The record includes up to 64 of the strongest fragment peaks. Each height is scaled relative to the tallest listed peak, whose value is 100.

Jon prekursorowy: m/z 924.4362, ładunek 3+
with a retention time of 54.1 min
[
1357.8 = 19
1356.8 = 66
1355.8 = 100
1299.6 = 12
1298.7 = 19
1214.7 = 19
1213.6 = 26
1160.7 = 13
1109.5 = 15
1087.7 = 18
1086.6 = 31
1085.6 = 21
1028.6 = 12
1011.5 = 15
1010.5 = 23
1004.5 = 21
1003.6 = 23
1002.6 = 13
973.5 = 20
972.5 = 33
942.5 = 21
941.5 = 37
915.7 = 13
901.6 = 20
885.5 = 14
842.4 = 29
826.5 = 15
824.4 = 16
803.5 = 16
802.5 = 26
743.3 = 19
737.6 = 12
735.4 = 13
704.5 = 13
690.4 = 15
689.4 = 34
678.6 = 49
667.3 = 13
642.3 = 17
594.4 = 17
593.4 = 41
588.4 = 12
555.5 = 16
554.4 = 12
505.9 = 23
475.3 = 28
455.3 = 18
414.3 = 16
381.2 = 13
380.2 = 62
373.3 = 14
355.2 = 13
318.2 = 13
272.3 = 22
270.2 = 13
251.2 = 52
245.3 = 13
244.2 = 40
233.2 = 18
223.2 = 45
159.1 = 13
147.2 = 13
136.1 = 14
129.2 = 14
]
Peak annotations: y1 147.2, y5 593.4, y7 885.5, y8 972.5, y9 1085.6, y11 1213.6, y13++ 737.6, b5 642.3, b6 743.3, b7 842.4, b8 941.5, b9 1028.6, b12 1298.7, y1-H2O 129.2, b7-H2O 824.4, b9-H2O 1010.5, b10-H2O 1109.5, Y immonium 136.1, y5 13C 594.4, b8 13C 942.5, y8 13C 973.5, b9-H2O 13C 1011.5, y11 13C 1214.7, b12 13C 1299.6
Interpretation: C(+57.02)SAH(+57.02)ETVVSVGNPYGAISYEPSYVK
Confidence in the match: 55%
Other candidates: C(+57.02)SAHE(+57.02)TVVSVGNPYGAISYEPSYVK - 10%
Same sequence; the site is what is uncertain.

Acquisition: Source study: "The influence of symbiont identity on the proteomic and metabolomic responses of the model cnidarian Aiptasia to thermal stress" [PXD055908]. This one is from Exaiptasia diaphana. The study asks how the identity of the dinoflagellate symbiont (native Breviolum minutum versus non-native Symbiodinium microadriaticum or Durusdinium trenchii) shapes the host proteome and metabolome response of the anemone Aiptasia to heat stress. Inoculated anemones were kept at control temperature or ramped to 32 °C, with 5 replicate jars per symbiont and temperature, and the host fraction was analysed. Sample details: material: host tissue fraction (symbionts removed). Proteolytic enzyme: trypsin. Instrument: Orbitrap Fusion Lumos (fragmentation by HCD). Fragments were measured at unit resolution, so match them within 0.5 m/z.